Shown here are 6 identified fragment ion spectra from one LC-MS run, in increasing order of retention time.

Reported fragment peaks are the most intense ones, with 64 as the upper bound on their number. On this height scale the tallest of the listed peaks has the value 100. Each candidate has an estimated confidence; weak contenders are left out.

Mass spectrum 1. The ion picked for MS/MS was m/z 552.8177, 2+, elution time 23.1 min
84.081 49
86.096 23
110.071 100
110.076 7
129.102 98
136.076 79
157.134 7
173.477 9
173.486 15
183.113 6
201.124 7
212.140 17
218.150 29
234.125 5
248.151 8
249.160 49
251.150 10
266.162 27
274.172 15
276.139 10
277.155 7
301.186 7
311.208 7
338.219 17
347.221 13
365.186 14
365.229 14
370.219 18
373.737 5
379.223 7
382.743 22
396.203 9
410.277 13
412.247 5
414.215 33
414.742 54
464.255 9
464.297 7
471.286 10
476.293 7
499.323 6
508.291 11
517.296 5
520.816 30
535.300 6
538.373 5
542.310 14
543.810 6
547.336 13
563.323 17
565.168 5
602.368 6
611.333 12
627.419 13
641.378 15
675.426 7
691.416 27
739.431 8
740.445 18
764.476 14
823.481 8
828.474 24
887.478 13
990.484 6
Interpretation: YLHKVVM(ox)KA 0.99
Fragment matches:
84.081 49 imm(K-NH3)
86.096 23 imm(L/I)
110.071 100 imm(H)
110.076 7 n/a
129.102 98 n/a
136.076 79 imm(Y)
157.134 7 n/a
173.477 9 n/a
173.486 15 n/a
183.113 6 n/a
201.124 7 y2-NH3
212.140 17 n/a
218.150 29 y2
234.125 5 n/a
248.151 8 n/a
249.160 49 a2
251.150 10 internal LH
266.162 27 internal HK
274.172 15 n/a
276.139 10 internal M(ox)K
277.155 7 b2
301.186 7 y3-CH4SO
311.208 7 n/a
338.219 17 n/a
347.221 13 n/a
365.186 14 y3
365.229 14 internal HKV
370.219 18 n/a
373.737 5 n/a
379.223 7 n/a
382.743 22 y7-CH4SO++
396.203 9 b3-H2O
410.277 13 n/a
412.247 5 n/a
414.215 33 b3
414.742 54 y7++
464.255 9 y4
464.297 7 internal HKVV
471.286 10 y8++
476.293 7 n/a
499.323 6 y5-CH4SO
508.291 11 b8++
517.296 5 n/a
520.816 30 parent-CH4SO++
535.300 6 n/a
538.373 5 n/a
542.310 14 b4
543.810 6 parent-H2O++
547.336 13 n/a
563.323 17 y5
565.168 5 n/a
602.368 6 n/a
611.333 12 n/a
627.419 13 y6-CH4SO
641.378 15 b5
675.426 7 n/a
691.416 27 y6
739.431 8 n/a
740.445 18 b6
764.476 14 y7-CH4SO
823.481 8 b7-CH4SO
828.474 24 y7
887.478 13 b7
990.484 6 n/a

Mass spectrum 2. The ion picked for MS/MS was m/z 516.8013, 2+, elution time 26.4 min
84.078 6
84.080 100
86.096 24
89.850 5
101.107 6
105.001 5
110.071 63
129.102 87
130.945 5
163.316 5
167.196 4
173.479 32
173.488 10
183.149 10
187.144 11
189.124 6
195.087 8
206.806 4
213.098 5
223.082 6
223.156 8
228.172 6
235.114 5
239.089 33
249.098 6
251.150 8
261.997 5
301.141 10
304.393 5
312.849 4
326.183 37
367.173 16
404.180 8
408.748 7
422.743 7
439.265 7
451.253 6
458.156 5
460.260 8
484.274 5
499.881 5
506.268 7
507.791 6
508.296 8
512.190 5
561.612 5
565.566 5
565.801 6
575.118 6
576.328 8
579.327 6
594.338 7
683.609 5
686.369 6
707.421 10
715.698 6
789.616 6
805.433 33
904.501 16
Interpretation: KVTQHIHGL 0.99
Fragment matches:
84.078 6 n/a
84.080 100 imm(K-NH3)
86.096 24 imm(L/I)
89.850 5 n/a
101.107 6 a1
105.001 5 n/a
110.071 63 imm(H)
129.102 87 n/a
130.945 5 n/a
163.316 5 n/a
167.196 4 n/a
173.479 32 n/a
173.488 10 n/a
183.149 10 n/a
187.144 11 n/a
189.124 6 y2
195.087 8 n/a
206.806 4 n/a
213.098 5 n/a
223.082 6 n/a
223.156 8 n/a
228.172 6 b2
235.114 5 n/a
239.089 33 n/a
249.098 6 n/a
251.150 8 n/a
261.997 5 n/a
301.141 10 n/a
304.393 5 n/a
312.849 4 n/a
326.183 37 y3
367.173 16 internal TQH
404.180 8 n/a
408.748 7 n/a
422.743 7 b7++
439.265 7 y4
451.253 6 b8++
458.156 5 n/a
460.260 8 n/a
484.274 5 n/a
499.881 5 n/a
506.268 7 n/a
507.791 6 n/a
508.296 8 n/a
512.190 5 n/a
561.612 5 n/a
565.566 5 n/a
565.801 6 n/a
575.118 6 n/a
576.328 8 y5
579.327 6 n/a
594.338 7 b5
683.609 5 n/a
686.369 6 n/a
707.421 10 b6
715.698 6 n/a
789.616 6 n/a
805.433 33 y7
904.501 16 y8

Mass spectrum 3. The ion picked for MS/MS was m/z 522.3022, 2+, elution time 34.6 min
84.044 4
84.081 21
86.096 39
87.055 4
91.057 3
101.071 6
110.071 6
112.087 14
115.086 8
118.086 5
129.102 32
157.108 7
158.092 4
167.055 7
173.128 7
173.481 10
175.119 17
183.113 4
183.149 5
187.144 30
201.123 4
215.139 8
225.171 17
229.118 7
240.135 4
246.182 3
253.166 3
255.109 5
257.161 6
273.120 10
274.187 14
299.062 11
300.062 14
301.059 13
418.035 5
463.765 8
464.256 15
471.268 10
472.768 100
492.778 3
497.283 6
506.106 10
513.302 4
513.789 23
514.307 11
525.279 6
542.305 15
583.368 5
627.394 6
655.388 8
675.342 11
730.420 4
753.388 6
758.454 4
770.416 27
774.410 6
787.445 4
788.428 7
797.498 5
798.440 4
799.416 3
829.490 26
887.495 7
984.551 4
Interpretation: RISNAIDRV 0.99
Fragment matches:
84.044 4 n/a
84.081 21 n/a
86.096 39 imm(L/I)
87.055 4 imm(N)
91.057 3 n/a
101.071 6 n/a
110.071 6 n/a
112.087 14 imm(R-NH3)
115.086 8 n/a
118.086 5 y1
129.102 32 n/a
157.108 7 n/a
158.092 4 n/a
167.055 7 n/a
173.128 7 n/a
173.481 10 n/a
175.119 17 n/a
183.113 4 n/a
183.149 5 n/a
187.144 30 n/a
201.123 4 n/a
215.139 8 n/a
225.171 17 n/a
229.118 7 n/a
240.135 4 n/a
246.182 3 n/a
253.166 3 b2-NH3
255.109 5 internal SNA-H2O
257.161 6 y2-NH3
273.120 10 internal SNA
274.187 14 y2
299.062 11 n/a
300.062 14 n/a
301.059 13 n/a
418.035 5 n/a
463.765 8 b8++
464.256 15 n/a
471.268 10 b4
472.768 100 n/a
492.778 3 n/a
497.283 6 n/a
506.106 10 n/a
513.302 4 n/a
513.789 23 parent-NH3++
514.307 11 a5
525.279 6 b5-NH3
542.305 15 b5
583.368 5 n/a
627.394 6 a6
655.388 8 b6
675.342 11 n/a
730.420 4 n/a
753.388 6 b7-NH3
758.454 4 n/a
770.416 27 b7
774.410 6 y7
787.445 4 n/a
788.428 7 n/a
797.498 5 n/a
798.440 4 n/a
799.416 3 n/a
829.490 26 n/a
887.495 7 y8
984.551 4 n/a

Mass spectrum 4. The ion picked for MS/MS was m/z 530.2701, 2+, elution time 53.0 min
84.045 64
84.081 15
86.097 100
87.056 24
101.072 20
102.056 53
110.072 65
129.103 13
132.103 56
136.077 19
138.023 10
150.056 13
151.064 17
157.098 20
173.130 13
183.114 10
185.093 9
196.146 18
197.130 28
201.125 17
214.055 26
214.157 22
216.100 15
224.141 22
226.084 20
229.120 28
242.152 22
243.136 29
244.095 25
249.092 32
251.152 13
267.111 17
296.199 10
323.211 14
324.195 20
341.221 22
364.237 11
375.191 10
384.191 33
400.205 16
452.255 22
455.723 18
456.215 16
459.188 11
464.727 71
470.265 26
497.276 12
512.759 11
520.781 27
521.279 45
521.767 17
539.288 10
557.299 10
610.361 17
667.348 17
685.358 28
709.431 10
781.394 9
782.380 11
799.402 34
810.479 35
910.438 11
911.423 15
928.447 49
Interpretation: QLVESQNEL 0.99
Fragment matches:
84.045 64 imm(E-H2O)
84.081 15 n/a
86.097 100 imm(L/I)
87.056 24 imm(N)
101.072 20 a1
102.056 53 imm(E)
110.072 65 n/a
129.103 13 n/a
132.103 56 y1
136.077 19 n/a
138.023 10 n/a
150.056 13 n/a
151.064 17 n/a
157.098 20 n/a
173.130 13 n/a
183.114 10 n/a
185.093 9 n/a
196.146 18 n/a
197.130 28 n/a
201.125 17 n/a
214.055 26 n/a
214.157 22 a2
216.100 15 n/a
224.141 22 b2-H2O
226.084 20 n/a
229.120 28 n/a
242.152 22 b2
243.136 29 y2-H2O
244.095 25 n/a
249.092 32 n/a
251.152 13 n/a
267.111 17 n/a
296.199 10 n/a
323.211 14 b3-H2O
324.195 20 b3-NH3
341.221 22 b3
364.237 11 n/a
375.191 10 y3
384.191 33 n/a
400.205 16 n/a
452.255 22 b4-H2O
455.723 18 n/a
456.215 16 n/a
459.188 11 internal ESQN
464.727 71 n/a
470.265 26 b4
497.276 12 n/a
512.759 11 n/a
520.781 27 n/a
521.279 45 n/a
521.767 17 n/a
539.288 10 b5-H2O
557.299 10 b5
610.361 17 n/a
667.348 17 b6-H2O
685.358 28 b6
709.431 10 n/a
781.394 9 b7-H2O
782.380 11 b7-NH3
799.402 34 b7
810.479 35 n/a
910.438 11 b8-H2O
911.423 15 b8-NH3
928.447 49 b8
Another precursor seems to contribute: TM(ox)TVLLHEV (2+), giving b2 249.092 | y3 384.191 | y4 497.276 | y5 610.361 | y6 709.431 | y7 810.479

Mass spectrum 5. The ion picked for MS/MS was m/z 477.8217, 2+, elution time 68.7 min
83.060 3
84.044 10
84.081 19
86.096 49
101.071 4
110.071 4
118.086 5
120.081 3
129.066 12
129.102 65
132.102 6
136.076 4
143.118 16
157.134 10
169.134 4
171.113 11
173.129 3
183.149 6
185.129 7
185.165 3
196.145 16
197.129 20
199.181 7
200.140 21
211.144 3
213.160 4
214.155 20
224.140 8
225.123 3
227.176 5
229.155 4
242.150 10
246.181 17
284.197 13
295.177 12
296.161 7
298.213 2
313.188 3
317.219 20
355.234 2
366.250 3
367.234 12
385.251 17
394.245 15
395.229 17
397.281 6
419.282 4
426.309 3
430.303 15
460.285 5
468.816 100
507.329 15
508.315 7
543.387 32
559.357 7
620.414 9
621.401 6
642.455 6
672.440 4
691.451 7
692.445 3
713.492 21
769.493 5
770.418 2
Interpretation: QIAVLIAKV 0.99
Fragment matches:
83.060 3 n/a
84.044 10 imm(Q-NH3)
84.081 19 imm(K-NH3)
86.096 49 imm(L/I)
101.071 4 a1
110.071 4 n/a
118.086 5 y1
120.081 3 n/a
129.066 12 n/a
129.102 65 n/a
132.102 6 n/a
136.076 4 n/a
143.118 16 internal AV-CO
157.134 10 internal IA-CO
169.134 4 n/a
171.113 11 internal AV
173.129 3 n/a
183.149 6 n/a
185.129 7 internal IA
185.165 3 internal VL-CO
196.145 16 n/a
197.129 20 n/a
199.181 7 internal LI-CO
200.140 21 internal AK
211.144 3 n/a
213.160 4 internal VL
214.155 20 a2
224.140 8 b2-H2O
225.123 3 b2-NH3
227.176 5 internal LI
229.155 4 y2-NH3
242.150 10 b2
246.181 17 y2
284.197 13 internal IAV
295.177 12 b3-H2O
296.161 7 b3-NH3
298.213 2 internal LIA
313.188 3 b3
317.219 20 y3
355.234 2 n/a
366.250 3 n/a
367.234 12 n/a
385.251 17 n/a
394.245 15 b4-H2O
395.229 17 b4-NH3
397.281 6 internal IAVL
419.282 4 b8++
426.309 3 internal LIAK
430.303 15 y4
460.285 5 n/a
468.816 100 parent-H2O++
507.329 15 b5-H2O
508.315 7 b5-NH3
543.387 32 y5
559.357 7 n/a
620.414 9 b6-H2O
621.401 6 b6-NH3
642.455 6 y6
672.440 4 n/a
691.451 7 b7-H2O
692.445 3 n/a
713.492 21 y7
769.493 5 n/a
770.418 2 n/a

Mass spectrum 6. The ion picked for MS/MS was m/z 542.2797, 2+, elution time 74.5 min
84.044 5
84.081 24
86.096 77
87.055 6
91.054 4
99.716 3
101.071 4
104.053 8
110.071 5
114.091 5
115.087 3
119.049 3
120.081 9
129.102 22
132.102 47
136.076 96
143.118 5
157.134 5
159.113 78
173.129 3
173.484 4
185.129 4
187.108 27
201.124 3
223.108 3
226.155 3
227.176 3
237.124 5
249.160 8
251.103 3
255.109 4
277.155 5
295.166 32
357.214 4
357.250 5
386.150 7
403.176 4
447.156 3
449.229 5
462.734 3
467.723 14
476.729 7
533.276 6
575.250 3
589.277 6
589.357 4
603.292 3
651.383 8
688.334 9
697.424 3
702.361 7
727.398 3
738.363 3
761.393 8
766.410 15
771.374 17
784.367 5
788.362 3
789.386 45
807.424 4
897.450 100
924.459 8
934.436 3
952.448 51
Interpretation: SVMDRLSYL 0.99
Fragment matches:
84.044 5 n/a
84.081 24 n/a
86.096 77 imm(L/I)
87.055 6 n/a
91.054 4 n/a
99.716 3 n/a
101.071 4 n/a
104.053 8 imm(M)
110.071 5 n/a
114.091 5 y1-H2O
115.087 3 n/a
119.049 3 n/a
120.081 9 n/a
129.102 22 n/a
132.102 47 y1
136.076 96 imm(Y)
143.118 5 n/a
157.134 5 n/a
159.113 78 a2
173.129 3 internal LS-CO
173.484 4 n/a
185.129 4 n/a
187.108 27 b2
201.124 3 internal LS
223.108 3 internal SY-CO
226.155 3 n/a
227.176 3 n/a
237.124 5 n/a
249.160 8 n/a
251.103 3 internal SY
255.109 4 n/a
277.155 5 y2-H2O
295.166 32 y2
357.214 4 n/a
357.250 5 n/a
386.150 7 n/a
403.176 4 internal MDR
447.156 3 n/a
449.229 5 y7++
462.734 3 n/a
467.723 14 b8-H2O++
476.729 7 b8++
533.276 6 parent-H2O++
575.250 3 n/a
589.277 6 b5
589.357 4 n/a
603.292 3 n/a
651.383 8 y5
688.334 9 n/a
697.424 3 n/a
702.361 7 b6
727.398 3 n/a
738.363 3 n/a
761.393 8 a7
766.410 15 y6
771.374 17 n/a
784.367 5 n/a
788.362 3 n/a
789.386 45 b7
807.424 4 n/a
897.450 100 y7
924.459 8 a8
934.436 3 n/a
952.448 51 b8

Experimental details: The analysed material came from Homo sapiens. Conditions of this sample: run type: fraction series; strain: SK-N-MC expressing HLA-A*02:01; material: cells; health: Ewing sarcoma; treatment: interferon gamma; dose: 100 IU/mL; time: 24 h; extract: HLA class I peptides (bb7.2 immunoprecipitation); fraction: 4. No protease was added before measurement. Note that the data were acquired on Orbitrap Fusion with HCD fragmentation.